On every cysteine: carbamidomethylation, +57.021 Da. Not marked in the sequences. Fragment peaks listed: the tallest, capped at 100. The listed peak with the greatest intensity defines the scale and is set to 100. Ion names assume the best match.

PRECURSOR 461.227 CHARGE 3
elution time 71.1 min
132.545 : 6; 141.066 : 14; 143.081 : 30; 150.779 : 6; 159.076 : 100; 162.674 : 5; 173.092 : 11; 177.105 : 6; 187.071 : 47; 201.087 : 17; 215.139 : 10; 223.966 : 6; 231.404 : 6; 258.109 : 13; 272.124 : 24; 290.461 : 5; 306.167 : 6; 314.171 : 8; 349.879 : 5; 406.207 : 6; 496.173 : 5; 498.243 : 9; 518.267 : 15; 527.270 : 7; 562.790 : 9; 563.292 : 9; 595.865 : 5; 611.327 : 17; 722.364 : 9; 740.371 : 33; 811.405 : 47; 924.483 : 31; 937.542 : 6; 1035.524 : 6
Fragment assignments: 498.243 (y4); 611.327 (y5 +L); 306.167 (y5^2); 740.371 (y6 +E); 811.405 (y7 +A); 406.207 (y7^2); 924.483 (y8 +L); 527.270 (y9^2 +E); 562.790 (y10^2 +A); 187.071 (b2 +DA); 258.109 (b3 +A); 722.364 (y6-18); 1035.524 (y9-18); 518.267 (y9-18^2); 159.076 (a2); 143.081 (AA internal); 173.092 (AE-28 internal); 201.087 (AE internal); 272.124 (AAE internal); 314.171 (AEL internal); 563.292 (y10^2 isotope)
Best hit: DAAAELAELRHDA, confident, 99%
Modifications: none
Formula: C57H92N18O22
Calculated mass: 1380.6634 Da
Bonds covered: 8 of 12
Precursor neutral mass: 1380.659 Da
Order not fixed by the main ion series: D1-A2, R10-A13

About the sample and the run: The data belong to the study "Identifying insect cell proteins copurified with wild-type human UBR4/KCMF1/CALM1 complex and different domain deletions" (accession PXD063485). Sample source (organism): Trichoplusia ni. The sample: strain: High Five cells; material: purified recombinant human UBR4/KCMF1/CALM1 complex with copurified insect proteins; extract: HisTrap affinity and size-exclusion purification. Digestion of the proteins employed Asp-N. Mass spectrometer: Orbitrap Exploris 480. Fragmentation method: HCD.